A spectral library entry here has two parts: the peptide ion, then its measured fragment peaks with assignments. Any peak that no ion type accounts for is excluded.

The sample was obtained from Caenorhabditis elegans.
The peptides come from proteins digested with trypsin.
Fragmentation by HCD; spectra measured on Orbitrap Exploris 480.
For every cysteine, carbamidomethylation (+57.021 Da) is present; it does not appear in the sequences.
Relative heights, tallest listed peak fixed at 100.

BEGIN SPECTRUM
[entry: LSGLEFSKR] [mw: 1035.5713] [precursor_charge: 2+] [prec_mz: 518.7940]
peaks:
mass=120.080, height=18 <immonium F>;
mass=143.117, height=9 <int GL-CO>;
mass=171.111, height=5 <int GL>;
mass=173.127, height=41 <a2>;
mass=175.118, height=8 <y1>;
mass=201.122, height=31 <b2>;
mass=240.133, height=18 <b3-H2O>;
mass=258.145, height=15 <b3>;
mass=418.732, height=31 <y7^2>;
mass=462.249, height=64 <y8^2>;
mass=537.311, height=31 <y4>;
mass=666.354, height=59 <y5>;
mass=779.438, height=12 <y6>;
mass=836.459, height=78 <y7>;
mass=905.485, height=6 <y8-H2O>;
mass=923.489, height=100 <y8>
END SPECTRUM
Est. probability: 99%

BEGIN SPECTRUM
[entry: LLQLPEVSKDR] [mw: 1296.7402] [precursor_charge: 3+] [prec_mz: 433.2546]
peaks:
mass=175.118, height=28 <y1>;
mass=199.107, height=9 <int PE-CO>;
mass=199.179, height=70 <a2>;
mass=211.144, height=5 <int LP>;
mass=214.154, height=39 <int LQ-CO>;
mass=227.102, height=12 <int PE>;
mass=227.174, height=19 <b2>;
mass=242.149, height=32 <int LQ>;
mass=355.231, height=8 <b3>;
mass=415.720, height=82 <y7^2>;
mass=472.259, height=14 <y8^2>;
mass=505.271, height=20 <y4>;
mass=527.282, height=8 <y9-H2O^2>;
mass=527.780, height=26 <y9-NH3^2>;
mass=604.342, height=22 <y5>;
mass=733.382, height=15 <y6>;
mass=830.433, height=100 <y7>;
mass=943.516, height=7 <y8>
END SPECTRUM
Est. probability: 99%

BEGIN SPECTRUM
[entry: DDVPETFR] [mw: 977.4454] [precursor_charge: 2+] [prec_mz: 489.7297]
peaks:
mass=120.080, height=24 <immonium F>;
mass=175.118, height=16 <y1>;
mass=203.065, height=9 <a2>;
mass=227.101, height=8 <int PE>;
mass=231.060, height=27 <b2>;
mass=325.168, height=25 <y5^2>;
mass=423.232, height=9 <y3>;
mass=552.276, height=11 <y4>;
mass=649.327, height=100 <y5>;
mass=748.402, height=5 <y6>
END SPECTRUM
Est. probability: 95%

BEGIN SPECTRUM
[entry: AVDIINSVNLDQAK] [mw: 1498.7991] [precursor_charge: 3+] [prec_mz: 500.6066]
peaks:
mass=129.102, height=11 <y1-H2O>;
mass=130.085, height=4 <y1-NH3>;
mass=143.117, height=82 <a2>;
mass=147.112, height=9 <y1>;
mass=171.112, height=35 <b2>;
mass=184.071, height=6 <int NS-H2O>;
mass=200.138, height=14 <y2-H2O>;
mass=201.122, height=37 <y2-NH3>;
mass=202.082, height=8 <int NS>;
mass=218.148, height=9 <y2>;
mass=228.134, height=18 <int IN>;
mass=229.116, height=18 <int DI>;
mass=244.092, height=6 <int DQ>;
mass=286.138, height=29 <b3>;
mass=315.167, height=3 <int INS>;
mass=328.194, height=6 <y3-H2O>;
mass=329.181, height=11 <y3-NH3>;
mass=342.201, height=3 <int DII>;
mass=346.207, height=12 <y3>;
mass=357.174, height=4 <int LDQ>;
mass=371.227, height=14 <a4>;
mass=399.222, height=28 <b4>;
mass=461.233, height=33 <y4>;
mass=471.220, height=4 <int NLDQ>;
mass=512.306, height=10 <b5>;
mass=574.314, height=16 <y5>;
mass=626.344, height=4 <b6>;
mass=671.334, height=12 <y6-NH3>;
mass=688.358, height=100 <y6>;
mass=695.368, height=6 <b7-H2O>;
mass=713.376, height=9 <b7>;
mass=787.433, height=13 <y7>;
mass=874.457, height=9 <y8>;
mass=971.471, height=6 <y9-NH3>;
mass=988.505, height=13 <y9>
END SPECTRUM
Est. probability: 99%